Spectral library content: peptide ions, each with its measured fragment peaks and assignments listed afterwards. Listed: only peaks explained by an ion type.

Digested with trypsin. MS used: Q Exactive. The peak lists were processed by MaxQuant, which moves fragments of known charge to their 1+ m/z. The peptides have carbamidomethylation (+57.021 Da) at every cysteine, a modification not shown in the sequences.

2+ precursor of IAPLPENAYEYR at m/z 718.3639
102.055	2	imm E
136.076	6	imm Y
141.102	2	internal-AP-28
157.133	7	a2
158.092	2	y1-17
169.096	6	internal-AP
175.119	6	y1
183.149	39	internal-PL-28
185.128	6	b2
186.087	1	internal-NA
199.106	5	internal-PE-28
211.143	13	internal-PL
227.103	7	internal-PE
282.180	11	b3
338.181	10	y2
341.146	3	internal-PEN
412.178	1	internal-PENA
467.221	1	y3
630.282	4	y4
701.318	3	y5
815.363	13	y6
944.409	6	y7
1023.435	3	y8-18
1041.459	100	y8
1154.538	2	y9
Confidence: confident, 99%

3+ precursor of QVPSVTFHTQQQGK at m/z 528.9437
101.071	10	a1
110.071	27	imm H
120.081	96	imm F
129.102	28	y1-18
130.086	13	y1-17
147.112	15	y1
157.097	17	internal-PS-28
167.081	21	internal-PS-18
173.128	2	internal-VT-28
183.112	100	internal-VT-18
185.091	31	internal-PS
186.123	7	y2-18
187.108	11	y2-17
200.139	97	a2
201.123	14	internal-VT
204.134	22	y2
210.123	17	b2-18
211.107	9	b2-17
228.134	15	b2
239.114	4	internal-HT
266.149	12	internal-VPS-18
270.143	4	internal-SVT-18
284.159	5	internal-VPS
285.132	4	internal-FH
288.156	5	internal-SVT
314.181	7	y3-18
315.164	5	y3-17
332.192	6	y3
385.207	4	internal-PSVT
386.179	3	internal-TFH
404.703	4	y7-18^2
443.225	4	y4-17
460.251	4	y4
478.238	3	y8-18^2
571.280	7	y5-17
669.331	4	internal-PSVTFH
670.337	4	y12-18^2
672.323	5	y6-17
689.354	24	y6
808.396	4	y7-18
826.415	15	y7
955.468	2	y8-18
973.477	14	y8
1074.527	25	y9
1155.577	4	y10-18
1173.596	18	y10
1242.610	8	y11-18
1260.624	22	y11
1340.659	9	y12-17
1357.680	42	y12
Confidence: confident, 99%